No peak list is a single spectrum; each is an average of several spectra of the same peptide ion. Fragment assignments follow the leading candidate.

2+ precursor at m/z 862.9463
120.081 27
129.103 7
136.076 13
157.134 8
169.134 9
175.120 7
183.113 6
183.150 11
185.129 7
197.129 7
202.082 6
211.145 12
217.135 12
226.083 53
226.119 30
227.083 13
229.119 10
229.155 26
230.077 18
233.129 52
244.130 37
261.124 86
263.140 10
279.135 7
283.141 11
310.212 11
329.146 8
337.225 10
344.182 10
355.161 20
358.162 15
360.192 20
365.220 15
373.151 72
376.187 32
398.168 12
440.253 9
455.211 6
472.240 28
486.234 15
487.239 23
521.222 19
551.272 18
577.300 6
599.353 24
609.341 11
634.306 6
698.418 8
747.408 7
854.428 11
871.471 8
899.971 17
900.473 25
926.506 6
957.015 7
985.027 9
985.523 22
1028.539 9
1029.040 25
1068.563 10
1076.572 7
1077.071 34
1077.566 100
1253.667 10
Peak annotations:
| m/z | ion |
|---|---|
| 599.353 | y6 |
| 698.418 | y7 |
| 129.103 | y1-H2O |
| 1028.539 | y10-NH3 |
| 355.161 | b4-H2O |
| 854.428 | p-NH3(2+) |
| 120.081 | immonium F |
| 136.076 | immonium Y |
Top candidate: DGISY(carb)TFSIVPNALGK - toss-up, 60%

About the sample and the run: Sample: Escherichia coli. Precursors were fragmented using HCD.